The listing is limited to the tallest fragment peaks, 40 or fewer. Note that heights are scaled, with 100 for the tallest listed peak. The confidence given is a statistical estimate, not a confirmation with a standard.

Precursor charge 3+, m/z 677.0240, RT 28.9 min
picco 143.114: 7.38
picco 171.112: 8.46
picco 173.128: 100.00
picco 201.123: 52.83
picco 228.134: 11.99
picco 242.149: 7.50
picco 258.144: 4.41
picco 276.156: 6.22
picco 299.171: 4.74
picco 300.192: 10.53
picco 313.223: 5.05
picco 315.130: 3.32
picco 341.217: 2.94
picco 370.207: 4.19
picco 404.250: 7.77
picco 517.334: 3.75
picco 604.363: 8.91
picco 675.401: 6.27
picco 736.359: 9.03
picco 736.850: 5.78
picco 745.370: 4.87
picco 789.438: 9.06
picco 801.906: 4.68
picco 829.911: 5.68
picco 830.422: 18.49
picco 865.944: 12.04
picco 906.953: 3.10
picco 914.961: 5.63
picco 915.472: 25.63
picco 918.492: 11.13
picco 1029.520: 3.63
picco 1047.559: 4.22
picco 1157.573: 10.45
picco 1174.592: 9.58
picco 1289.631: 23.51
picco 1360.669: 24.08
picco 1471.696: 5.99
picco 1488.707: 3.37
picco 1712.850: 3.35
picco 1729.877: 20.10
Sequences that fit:
- TVVAGLQADQQENASLKEK 99%
PTMs: none
Chemical formula: C85H145N25O32
Matched intensity: 81%
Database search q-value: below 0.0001
Protein match: EDE1 protein (SMACR_08160, A0A8S8ZCT8)
Residues: 633-651
Explained peaks: {"171.11": "internal VA", "173.13": "a(2)", "201.12": "b(2)", "228.13": "internal VAG", "242.15": "internal LQ", "258.14": "y(2)-H2O", "276.16": "y(2)", "299.17": "internal GLQ", "300.19": "b(3)", "315.13": "internal QAD", "341.22": "internal VAGL", "370.21": "internal AGLQ", "404.25": "y(3)", "517.33": "y(4)", "604.36": "y(5)", "675.40": "y(6)", "736.36": "y(13)-NH3(2+)", "789.44": "y(7)", "829.91": "y(15)(2+)", "914.96": "y(17)(2+)", "918.49": "y(8)", "1029.52": "y(9)-NH3", "1157.57": "y(10)-NH3", "1174.59": "y(10)", "1289.63": "y(11)", "1360.67": "y(12)", "1471.70": "y(13)-NH3", "1488.71": "y(13)", "1712.85": "y(16)-NH3", "1729.88": "y(16)"}

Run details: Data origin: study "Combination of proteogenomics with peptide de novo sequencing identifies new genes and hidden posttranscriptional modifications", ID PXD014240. The biological material was derived from Sordaria macrospora. The sample: strain: R19027 (wild type); genotype: wild type; genome: PRJNA391581; material: mycelium; time: 7 days; medium: BMM liquid medium; method: trypsin digestion, pH 8. Enzyme: trypsin.